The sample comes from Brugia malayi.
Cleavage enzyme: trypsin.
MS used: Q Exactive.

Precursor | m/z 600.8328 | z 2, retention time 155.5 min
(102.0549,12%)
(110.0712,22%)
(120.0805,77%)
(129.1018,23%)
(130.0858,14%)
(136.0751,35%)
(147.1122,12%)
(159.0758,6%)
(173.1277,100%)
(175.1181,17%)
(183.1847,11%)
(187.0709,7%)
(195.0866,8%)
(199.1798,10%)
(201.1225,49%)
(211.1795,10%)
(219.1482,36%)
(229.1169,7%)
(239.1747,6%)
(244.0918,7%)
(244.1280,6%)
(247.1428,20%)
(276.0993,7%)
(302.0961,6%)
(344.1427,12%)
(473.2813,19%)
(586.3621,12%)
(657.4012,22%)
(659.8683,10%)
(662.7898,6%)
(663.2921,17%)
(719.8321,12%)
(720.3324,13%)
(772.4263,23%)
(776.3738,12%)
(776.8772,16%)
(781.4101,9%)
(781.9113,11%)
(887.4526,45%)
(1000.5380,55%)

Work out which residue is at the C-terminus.
Arginine, symbol R.

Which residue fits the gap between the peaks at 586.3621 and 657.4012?
Between the peaks lies a gap of 71.0391, matching alanine (A), for which the residue mass is 71.0371.

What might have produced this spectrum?
SILDDALNLAR
Match probability: 99%

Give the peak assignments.
159.0758	int DA-CO
173.1277	a2
175.1181	y1
187.0709	int DA
201.1225	b2
229.1169	int LD
302.0961	int DDA
344.1427	int LDD
473.2813	y4
586.3621	y5
657.4012	y6
772.4263	y7
887.4526	y8
1000.5380	y9

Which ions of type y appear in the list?
y1, y4, y5, y6, y7, y8 and y9.

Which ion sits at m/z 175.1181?
The ion y1 gives the peak at m/z 175.1181; it corresponds to the last residue (R), charge 1+.

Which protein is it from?
Probable spectrin beta chain, putative (Bma-sma-1, A0A4E9FYP0), residues 2199 to 2209; it is shared, with other genes numbering 1.